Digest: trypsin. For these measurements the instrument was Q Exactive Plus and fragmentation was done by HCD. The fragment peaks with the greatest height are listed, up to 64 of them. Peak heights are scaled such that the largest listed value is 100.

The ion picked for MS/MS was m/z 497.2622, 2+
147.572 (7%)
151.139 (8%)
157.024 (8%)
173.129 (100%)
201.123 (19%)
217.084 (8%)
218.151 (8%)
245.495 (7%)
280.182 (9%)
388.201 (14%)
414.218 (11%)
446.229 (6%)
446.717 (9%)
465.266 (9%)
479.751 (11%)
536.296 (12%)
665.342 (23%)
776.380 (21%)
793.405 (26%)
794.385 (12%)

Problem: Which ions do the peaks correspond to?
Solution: [(173.129, "a2"), (793.405, "y7"), (665.342, "y6"), (776.380, "y7-NH3"), (201.123, "b2"), (388.201, "y7-H2O++"), (536.296, "y5"), (280.182, "y2"), (465.266, "y4"), (151.139, "y1")]

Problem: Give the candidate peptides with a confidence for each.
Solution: SLQEANAEK[+4.0251]
Estimated probability: 99%

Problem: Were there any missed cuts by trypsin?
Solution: Zero.

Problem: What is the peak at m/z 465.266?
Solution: The peak at m/z 465.266 is y4: the last 4 residues (NAEK), charge 1+.

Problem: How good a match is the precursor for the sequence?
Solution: By calculation the m/z is 497.2611, which means an error of +2.2 ppm.